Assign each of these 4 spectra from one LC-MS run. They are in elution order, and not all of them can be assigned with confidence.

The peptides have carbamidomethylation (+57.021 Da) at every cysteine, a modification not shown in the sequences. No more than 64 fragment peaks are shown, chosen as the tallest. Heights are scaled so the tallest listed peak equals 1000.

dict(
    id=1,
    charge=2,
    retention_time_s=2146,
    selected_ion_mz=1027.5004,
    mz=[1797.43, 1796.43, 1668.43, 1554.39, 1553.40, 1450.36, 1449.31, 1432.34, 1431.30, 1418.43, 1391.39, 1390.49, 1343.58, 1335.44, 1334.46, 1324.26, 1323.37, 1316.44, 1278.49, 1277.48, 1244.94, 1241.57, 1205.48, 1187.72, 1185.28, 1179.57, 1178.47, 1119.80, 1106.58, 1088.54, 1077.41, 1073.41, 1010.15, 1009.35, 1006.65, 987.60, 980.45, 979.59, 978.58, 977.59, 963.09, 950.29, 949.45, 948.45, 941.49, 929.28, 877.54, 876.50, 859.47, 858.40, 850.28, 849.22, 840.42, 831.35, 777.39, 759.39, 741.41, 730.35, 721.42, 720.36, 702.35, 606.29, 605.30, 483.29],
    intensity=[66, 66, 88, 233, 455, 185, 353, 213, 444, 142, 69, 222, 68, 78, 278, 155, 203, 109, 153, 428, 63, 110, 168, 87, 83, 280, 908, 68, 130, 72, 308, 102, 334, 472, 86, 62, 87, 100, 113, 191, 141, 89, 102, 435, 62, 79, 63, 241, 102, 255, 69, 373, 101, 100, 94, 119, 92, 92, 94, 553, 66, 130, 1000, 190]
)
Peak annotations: 605.30 -> y_7; 720.36 -> y_8 +N[+0.9840]; 849.22 -> y_9 +E; 948.45 -> y_10 +V; 1077.41 -> y_11 +E; 1178.47 -> y_12 +T; 1277.48 -> y_13 +V; 1390.49 -> y_14 +L; 1553.40 -> y_15 +Y; 963.09 -> y_19²⁺; 876.50 -> b_8; 977.59 -> b_9 +T; 1106.58 -> b_10 +E; 1205.48 -> b_11 +V; 1334.46 -> b_12 +E; 1449.31 -> b_13 +N[+0.9840]; 702.35 -> y_8-H2O; 831.35 -> y_9-H2O; 483.29 -> b_5-H2O; 759.39 -> b_7-H2O; 858.40 -> b_8-H2O; 1088.54 -> b_10-H2O; 1316.44 -> b_12-H2O; 777.39 -> b_7 or y_15²⁺; 606.29 -> y_7 M+1; 721.42 -> y_8 M+1; 850.28 -> y_9 M+1; 859.47 -> b_8-H2O M+1; 877.54 -> b_8 M+1; 978.58 -> b_9 M+1; 1179.57 -> y_12 M+1; 1278.49 -> y_13 M+1; 1335.44 -> b_12 M+1; 1391.39 -> y_14 M+1; 1450.36 -> b_13 M+1; 1554.39 -> y_15 M+1
Candidate: EKGADYLVTEVEN[+0.9840]GGSLGSK - 0.95
Intensity explained: 70%
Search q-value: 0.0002
Neutral mass: 2052.986 Da

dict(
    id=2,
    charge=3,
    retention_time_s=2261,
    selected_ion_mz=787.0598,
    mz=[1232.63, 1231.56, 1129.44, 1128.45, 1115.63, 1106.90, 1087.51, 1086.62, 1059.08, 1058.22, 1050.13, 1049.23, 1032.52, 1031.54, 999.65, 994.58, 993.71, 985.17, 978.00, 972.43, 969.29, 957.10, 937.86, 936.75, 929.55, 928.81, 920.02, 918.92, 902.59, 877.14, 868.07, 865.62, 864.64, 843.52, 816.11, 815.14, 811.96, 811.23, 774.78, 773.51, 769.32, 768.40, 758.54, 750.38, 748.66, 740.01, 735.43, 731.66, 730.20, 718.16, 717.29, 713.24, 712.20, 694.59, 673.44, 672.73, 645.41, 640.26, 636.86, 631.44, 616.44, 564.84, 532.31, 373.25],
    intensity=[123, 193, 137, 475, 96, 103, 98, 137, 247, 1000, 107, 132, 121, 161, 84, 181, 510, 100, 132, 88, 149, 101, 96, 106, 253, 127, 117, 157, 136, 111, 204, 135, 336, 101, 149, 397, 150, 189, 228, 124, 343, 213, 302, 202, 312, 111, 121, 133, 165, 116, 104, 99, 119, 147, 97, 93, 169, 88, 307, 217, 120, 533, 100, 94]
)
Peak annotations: 532.31 -> y_6; 645.41 -> y_7 +L; 773.51 -> y_8 +K; 902.59 -> y_9 +E; 1031.54 -> y_10 +E; 636.86 -> y_12²⁺ +IQ; 694.59 -> y_13²⁺ +D; 758.54 -> y_14²⁺ +Q; 815.14 -> y_15²⁺ +I; 864.64 -> y_16²⁺ +V; 993.71 -> y_18²⁺ +EE; 1058.22 -> y_19²⁺ +E; 748.66 -> y_20³⁺ +K; 373.25 -> b_3 +DKE; 631.44 -> b_5 +EE; 730.20 -> b_6 +V; 843.52 -> b_7 +I; 1086.62 -> b_9 +QD; 1106.90 -> b_20²⁺; 1032.52 -> y_10 M+1; 1087.51 -> b_9 M+1
Candidate: DKEEEVIQDIQEEKLEGGAAK selected as M+1 - 0.98
Intensity explained: 42%
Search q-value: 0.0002
Organism: Rattus norvegicus
Neutral mass: 2358.158 Da (M+1 peak)

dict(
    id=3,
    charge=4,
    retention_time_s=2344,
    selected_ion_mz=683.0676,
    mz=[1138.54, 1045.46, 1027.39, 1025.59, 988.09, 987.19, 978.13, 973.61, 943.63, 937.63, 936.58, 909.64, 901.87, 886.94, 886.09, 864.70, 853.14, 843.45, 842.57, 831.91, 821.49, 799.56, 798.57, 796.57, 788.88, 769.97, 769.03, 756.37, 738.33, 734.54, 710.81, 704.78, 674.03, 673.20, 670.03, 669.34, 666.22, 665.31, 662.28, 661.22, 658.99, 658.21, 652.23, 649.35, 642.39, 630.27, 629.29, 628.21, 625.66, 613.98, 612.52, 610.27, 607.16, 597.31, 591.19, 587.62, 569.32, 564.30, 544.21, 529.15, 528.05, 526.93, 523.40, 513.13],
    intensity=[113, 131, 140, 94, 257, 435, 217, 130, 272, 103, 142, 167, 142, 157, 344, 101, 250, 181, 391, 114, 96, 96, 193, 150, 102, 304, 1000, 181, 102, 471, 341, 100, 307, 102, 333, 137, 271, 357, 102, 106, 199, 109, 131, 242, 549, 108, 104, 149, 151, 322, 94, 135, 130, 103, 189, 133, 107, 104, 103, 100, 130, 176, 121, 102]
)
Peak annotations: 613.98 -> y_10²⁺; 769.03 -> y_12²⁺ +YF; 842.57 -> y_13²⁺ +F; 886.09 -> y_14²⁺ +S; 943.63 -> y_15²⁺ +D; 987.19 -> y_16²⁺ +S; 756.37 -> b_6; 1045.46 -> b_9 +SDS; 523.40 -> b_9²⁺; 738.33 -> b_6-H2O; 1027.39 -> b_9-H2O; 610.27 -> b_5-H2O or y_5-H2O; 628.21 -> b_5 or y_5
Candidate: HPYETQSDSFYFVDDRLVMHNK selected as M+1 - 0.99
Intensity explained: 30%
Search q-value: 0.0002
Organism: Rattus norvegicus
Neutral mass: 2728.241 Da (M+1 peak)

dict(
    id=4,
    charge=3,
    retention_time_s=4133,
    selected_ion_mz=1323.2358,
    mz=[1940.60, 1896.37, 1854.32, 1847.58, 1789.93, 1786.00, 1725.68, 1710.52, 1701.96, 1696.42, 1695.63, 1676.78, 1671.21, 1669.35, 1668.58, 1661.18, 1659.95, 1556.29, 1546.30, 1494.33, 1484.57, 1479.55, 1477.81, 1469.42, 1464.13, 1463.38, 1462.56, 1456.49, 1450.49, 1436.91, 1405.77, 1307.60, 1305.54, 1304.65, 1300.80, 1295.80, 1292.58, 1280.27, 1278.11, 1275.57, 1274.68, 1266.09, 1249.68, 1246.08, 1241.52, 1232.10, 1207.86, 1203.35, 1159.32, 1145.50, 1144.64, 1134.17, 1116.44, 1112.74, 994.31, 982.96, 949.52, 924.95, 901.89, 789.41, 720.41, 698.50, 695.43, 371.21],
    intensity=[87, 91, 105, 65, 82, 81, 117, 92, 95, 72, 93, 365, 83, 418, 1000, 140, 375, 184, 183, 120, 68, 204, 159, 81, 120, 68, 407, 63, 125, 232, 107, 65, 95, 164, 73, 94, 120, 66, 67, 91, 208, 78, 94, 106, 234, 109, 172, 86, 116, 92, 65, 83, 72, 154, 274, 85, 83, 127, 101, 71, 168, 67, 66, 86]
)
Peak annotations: 720.41 -> y_6; 1159.32 -> y_20²⁺; 1246.08 -> y_22²⁺ +SS; 1274.68 -> y_23²⁺ +G; 1405.77 -> y_25²⁺ +FD; 1725.68 -> y_30²⁺; 1477.81 -> b_12; 1116.44 -> y_9-NH3; 371.21 -> b_3-H2O; 1556.29 -> y_27²⁺ or b_27²⁺
Candidate: CVEELPEWN[+0.9840]FDGSSTFQSEGSNSDMYLHPVAMFR - 0.35; none of these - 0.65
Neutral mass: 3966.686 Da

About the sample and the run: The sample comes from Rattus norvegicus. Retina proteins trypsin-digested, C18 cleanup; nanoLC (bioZen Peptide XB-C18, 15 cm, 100 min gradient) on LTQ Orbitrap Velos Pro, data-dependent acquisition, Orbitrap MS1 at 60,000, ion-trap CID MS/MS; label-free spectral counting. The sample: strain: Brown Norway; material: retina. Peptides were produced with trypsin as the protease. The spectra were recorded on LTQ Orbitrap Velos. Expect fragment mass errors of up to 0.5 m/z.